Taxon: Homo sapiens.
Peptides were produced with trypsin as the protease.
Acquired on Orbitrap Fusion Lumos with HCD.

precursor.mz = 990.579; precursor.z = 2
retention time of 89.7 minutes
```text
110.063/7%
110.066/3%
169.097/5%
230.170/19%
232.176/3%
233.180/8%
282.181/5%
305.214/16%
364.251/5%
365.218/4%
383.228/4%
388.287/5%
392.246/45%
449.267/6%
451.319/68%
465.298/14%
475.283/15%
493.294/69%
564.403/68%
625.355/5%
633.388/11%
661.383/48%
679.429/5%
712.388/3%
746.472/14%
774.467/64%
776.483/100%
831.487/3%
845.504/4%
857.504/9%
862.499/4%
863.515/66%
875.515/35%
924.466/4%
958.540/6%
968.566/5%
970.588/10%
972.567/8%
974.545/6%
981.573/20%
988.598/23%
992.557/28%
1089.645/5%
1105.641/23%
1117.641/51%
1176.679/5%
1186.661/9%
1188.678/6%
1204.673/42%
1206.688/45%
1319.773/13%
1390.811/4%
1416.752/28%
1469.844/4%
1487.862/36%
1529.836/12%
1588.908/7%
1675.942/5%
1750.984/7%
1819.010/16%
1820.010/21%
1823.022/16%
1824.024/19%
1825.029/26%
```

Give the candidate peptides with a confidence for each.
[+304.2071]-STPAITLESPDIK[+304.2071] (0.99)

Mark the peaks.
169.097 (int. PA), 282.181 (int. PAI), 305.214 (tag ion), 364.251 (a1+), 383.228 (int. TPAI), 392.246 (b1+), 451.319 (y1+), 465.298 (a2+), 475.283 (b2-H2O+), 493.294 (b2+), 564.403 (y2+), 625.355 (int. PAITLE), 633.388 (a4+), 661.383 (b4+), 679.429 (y3+), 746.472 (a5+), 774.467 (b5+), 776.483 (y4+), 845.504 (y5-H2O+), 857.504 (b6-H2O+), 863.515 (y5+), 875.515 (b6+), 970.588 (b7-H2O+), 974.545 (y6-H2O+), 981.573 (parent-H2O++), 988.598 (b7+), 992.557 (y6+), 1089.645 (a8+), 1105.641 (y7+), 1117.641 (b8+), 1176.679 (a9+), 1186.661 (b9-H2O+), 1188.678 (y8-H2O+), 1204.673 (b9+), 1206.688 (y8+), 1319.773 (y9+), 1390.811 (y10+), 1416.752 (b11+), 1469.844 (y11-H2O+), 1487.862 (y11+), 1529.836 (b12+), 1588.908 (y12+)

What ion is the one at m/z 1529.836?
m/z 1529.836: b12+, the first 12 residues (STPAITLESPDI), charge 1+.